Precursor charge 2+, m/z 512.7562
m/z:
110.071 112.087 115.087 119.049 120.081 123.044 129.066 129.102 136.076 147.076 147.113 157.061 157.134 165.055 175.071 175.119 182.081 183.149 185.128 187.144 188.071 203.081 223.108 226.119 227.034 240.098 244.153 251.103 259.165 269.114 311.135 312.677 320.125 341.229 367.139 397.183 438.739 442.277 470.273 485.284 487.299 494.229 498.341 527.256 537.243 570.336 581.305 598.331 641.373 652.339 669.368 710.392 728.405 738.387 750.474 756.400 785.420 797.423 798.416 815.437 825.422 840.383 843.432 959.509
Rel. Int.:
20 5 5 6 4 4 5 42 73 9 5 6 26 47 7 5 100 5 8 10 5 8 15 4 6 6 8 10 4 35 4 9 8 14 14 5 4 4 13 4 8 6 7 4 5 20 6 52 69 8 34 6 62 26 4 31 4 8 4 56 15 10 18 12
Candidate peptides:
* AIREQASSY (confidence 99%)
Mods: none; Chemical formula: C43H69N13O16; Intensity explained: 69%; Bonds covered: 7 of 8; Protein: Mitochondrial potassium channel (CCDC51, Q96ER9); Residues: 247-255; Organism: Homo sapiens; Residues the ladder does not order: A1-I2
Fragment annotation:
y1	182.081
imm Y	136.076
a6	641.373
a7	728.405
a8	815.437
b5	598.331
y2	269.114
b6	669.368
b7	756.400
b7-H2O	738.387
a2	157.134
a5	570.336
b8	843.432
b8-H2O	825.422
b3	341.229
b4	470.273
y2-H2O	251.103
y7	840.383
internal SS-CO	147.076
b2	185.128
b6-NH3	652.339
internal SS	175.071
internal SS-H2O	157.061
b5-NH3	581.305
imm R-NH3	112.087
a4	442.277

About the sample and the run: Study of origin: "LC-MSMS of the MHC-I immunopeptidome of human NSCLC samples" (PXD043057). Origin (species): Homo sapiens. The sample: material: lung tumor tissue; clinical group: non-small cell lung carcinoma; extract: MHC class I immunoprecipitation (W6/32), eluted peptides. These peptides were analyzed without prior protease digestion. Mass spectrometer: orbitrap.